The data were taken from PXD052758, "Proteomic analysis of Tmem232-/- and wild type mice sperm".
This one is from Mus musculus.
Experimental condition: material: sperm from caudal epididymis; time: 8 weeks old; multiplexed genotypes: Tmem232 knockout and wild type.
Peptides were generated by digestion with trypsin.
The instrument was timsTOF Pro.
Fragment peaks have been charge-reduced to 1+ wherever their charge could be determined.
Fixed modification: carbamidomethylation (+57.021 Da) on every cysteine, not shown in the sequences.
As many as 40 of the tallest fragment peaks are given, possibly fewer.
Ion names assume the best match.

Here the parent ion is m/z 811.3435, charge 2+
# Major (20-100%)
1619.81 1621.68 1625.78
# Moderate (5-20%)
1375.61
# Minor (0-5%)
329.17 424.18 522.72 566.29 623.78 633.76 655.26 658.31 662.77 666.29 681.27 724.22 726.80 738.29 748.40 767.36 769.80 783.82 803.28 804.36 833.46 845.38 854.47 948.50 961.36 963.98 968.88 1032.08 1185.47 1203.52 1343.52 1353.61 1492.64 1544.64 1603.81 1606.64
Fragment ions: 1203.52 (y10), 1375.61 (y12 +AT), 724.22 (b7-NH3), 1621.68 (prec)
Candidate: MDATANDITNDQYK with a sodium ion in place of a proton (+21.982 Da) (unlocalised)
Chance of being right: 40%